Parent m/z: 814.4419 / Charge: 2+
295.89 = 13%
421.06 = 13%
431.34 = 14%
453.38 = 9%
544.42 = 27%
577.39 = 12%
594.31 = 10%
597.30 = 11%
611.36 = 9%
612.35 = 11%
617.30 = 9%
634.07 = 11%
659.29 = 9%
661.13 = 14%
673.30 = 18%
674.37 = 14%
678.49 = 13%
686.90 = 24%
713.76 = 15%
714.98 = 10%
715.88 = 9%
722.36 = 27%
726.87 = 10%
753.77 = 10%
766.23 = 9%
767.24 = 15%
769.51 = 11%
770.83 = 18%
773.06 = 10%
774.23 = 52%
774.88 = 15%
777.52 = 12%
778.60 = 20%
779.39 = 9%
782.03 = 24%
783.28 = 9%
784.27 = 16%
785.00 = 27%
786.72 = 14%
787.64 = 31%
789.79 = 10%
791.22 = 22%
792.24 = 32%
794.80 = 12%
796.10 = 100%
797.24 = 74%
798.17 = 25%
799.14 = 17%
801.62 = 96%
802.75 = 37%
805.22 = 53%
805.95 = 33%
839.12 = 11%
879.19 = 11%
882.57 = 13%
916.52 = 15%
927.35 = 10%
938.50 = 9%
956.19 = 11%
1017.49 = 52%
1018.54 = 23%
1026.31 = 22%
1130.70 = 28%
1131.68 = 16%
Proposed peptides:
1) ALANQLTDKELAQGR, confident
PTMs: none
Elemental formula: C68H118N22O24
Monoisotopic mass: 1626.8689 Da
Share of listed intensity explained: 32%
Backbone bonds with an ion: 8 of 14
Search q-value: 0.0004
Protein: Malic enzyme (ME2, A0A8C0SEL5)
Protein positions: 497-511
Species: Canis lupus
Observed mass: 1626.869 Da
Residues whose order the peaks leave open: A1-A3, N4-Q5, A12-R15
Fragment annotation: 431.34 is y4+, 544.42 is y5+, 594.31 is b6-NH3+, 611.36 is b6+, 673.30 is y6+, 686.90 is y12++, 801.62 is y7+, 802.75 is y7+ isotope, 805.22 is p-H2O++, 916.52 is y8+, 938.50 is b9-NH3+, 1017.49 is y9+, 1018.54 is y9+ isotope, 1130.70 is y10+, 1131.68 is y10+ isotope

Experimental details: Sample: Canis lupus familiaris. Sample details: treatment: GST-galectin 8 pull-down; extract: apical biotinylation and two-step affinity purification. The proteins had been digested by trypsin. Peptides were fragmented with CID and the spectra were recorded on LTQ Orbitrap Elite. Fragments were measured at unit resolution, so match them within 0.5 m/z.